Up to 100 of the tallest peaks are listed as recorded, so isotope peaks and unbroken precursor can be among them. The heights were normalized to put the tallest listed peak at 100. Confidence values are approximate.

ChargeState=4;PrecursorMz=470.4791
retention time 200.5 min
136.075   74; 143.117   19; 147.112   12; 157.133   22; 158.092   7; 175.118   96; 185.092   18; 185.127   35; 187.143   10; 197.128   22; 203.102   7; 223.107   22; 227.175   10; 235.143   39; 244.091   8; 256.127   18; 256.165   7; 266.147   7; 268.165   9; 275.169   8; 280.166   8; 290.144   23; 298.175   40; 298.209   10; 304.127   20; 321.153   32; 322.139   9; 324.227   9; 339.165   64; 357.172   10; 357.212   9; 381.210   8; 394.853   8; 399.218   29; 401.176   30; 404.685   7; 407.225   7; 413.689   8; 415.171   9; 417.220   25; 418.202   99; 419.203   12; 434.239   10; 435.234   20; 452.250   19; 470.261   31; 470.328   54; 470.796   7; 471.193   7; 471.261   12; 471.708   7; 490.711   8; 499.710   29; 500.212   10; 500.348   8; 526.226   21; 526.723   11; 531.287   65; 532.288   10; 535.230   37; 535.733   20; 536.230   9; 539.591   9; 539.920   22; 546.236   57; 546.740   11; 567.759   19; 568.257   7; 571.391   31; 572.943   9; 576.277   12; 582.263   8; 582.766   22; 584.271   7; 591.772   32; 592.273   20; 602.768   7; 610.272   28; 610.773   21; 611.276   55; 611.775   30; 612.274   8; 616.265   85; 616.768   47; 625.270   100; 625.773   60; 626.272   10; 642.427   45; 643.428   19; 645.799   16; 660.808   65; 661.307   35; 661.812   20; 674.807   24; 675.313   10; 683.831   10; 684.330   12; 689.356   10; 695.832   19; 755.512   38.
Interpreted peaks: {"136.075": "Imm-Y", "158.092": "y1-NH3", "175.118": "y1", "235.143": "a2", "266.147": "y4²⁺", "290.144": "y2", "298.209": "ALL internal", "304.127": "SYA-H2O internal", "322.139": "SYA internal", "357.172": "LQD internal", "401.176": "y3-NH3", "418.202": "y3", "419.203": "y3 M+1", "490.711": "y9-H2O²⁺", "499.710": "y9²⁺", "500.212": "y9²⁺ M+1", "526.226": "y10-H2O²⁺", "526.723": "y10-H2O²⁺ M+1", "531.287": "y4", "532.288": "y4 M+1", "535.230": "y10²⁺", "535.733": "y10²⁺ M+1", "536.230": "y10²⁺ M+2", "582.766": "y11-H2O²⁺", "584.271": "b5", "591.772": "y11²⁺", "592.273": "y11²⁺ M+1", "683.831": "y13²⁺", "684.330": "y13²⁺ M+1"}
Leading candidate: YVSYALLAGDASVLQDR with a potassium ion in place of a proton (+37.956 Da) (unlocalised) (90%)
Observed mass: 1877.887 Da

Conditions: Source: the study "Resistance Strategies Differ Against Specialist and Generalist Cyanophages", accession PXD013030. Sample details: organism: Synechococcus; treatment: cyanophage infection. Enzyme: trypsin. Fragment spectra were generated by HCD and measured on Q Exactive.